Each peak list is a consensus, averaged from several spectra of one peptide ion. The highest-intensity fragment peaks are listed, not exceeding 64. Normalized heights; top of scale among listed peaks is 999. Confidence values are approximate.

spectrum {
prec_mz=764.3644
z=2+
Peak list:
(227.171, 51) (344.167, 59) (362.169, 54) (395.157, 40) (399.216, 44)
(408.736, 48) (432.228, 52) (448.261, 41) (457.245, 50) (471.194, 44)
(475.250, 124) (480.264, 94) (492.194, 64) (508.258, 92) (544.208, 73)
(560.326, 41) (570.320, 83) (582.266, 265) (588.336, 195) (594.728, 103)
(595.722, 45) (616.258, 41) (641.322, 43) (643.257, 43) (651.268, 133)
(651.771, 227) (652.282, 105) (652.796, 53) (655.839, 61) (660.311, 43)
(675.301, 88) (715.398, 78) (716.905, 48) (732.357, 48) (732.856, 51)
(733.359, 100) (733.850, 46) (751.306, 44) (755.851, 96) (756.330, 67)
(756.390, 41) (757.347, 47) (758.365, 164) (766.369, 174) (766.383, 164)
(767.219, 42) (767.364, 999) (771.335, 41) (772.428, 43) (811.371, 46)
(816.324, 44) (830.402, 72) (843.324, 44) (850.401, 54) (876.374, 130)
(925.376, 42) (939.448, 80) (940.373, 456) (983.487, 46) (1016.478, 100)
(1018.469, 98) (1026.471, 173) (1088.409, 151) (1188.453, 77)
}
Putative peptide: LILTM[+15.9949]PSSM[+15.9949]SMER (about even, 55%) / LILTM[+15.9949]PSSMSM[+15.9949]ER (about even, 45%)
Fragment ions (best match):
b2	227.171
internal LTM[+15.9949]	362.169
internal ILTM[+15.9949]	475.250
y9^2	544.208
b5-18	570.320
b5	588.336
y10^2	594.728
y11^2	651.268
precursor-64^2	732.357
precursor-64^2 13C	732.856
precursor-17^2	755.851
b7	772.428
y7	843.324
y8-64	876.374
y8	940.373
y10	1188.453

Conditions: The sample is from Zea mays. The peptide ions were fragmented by CID.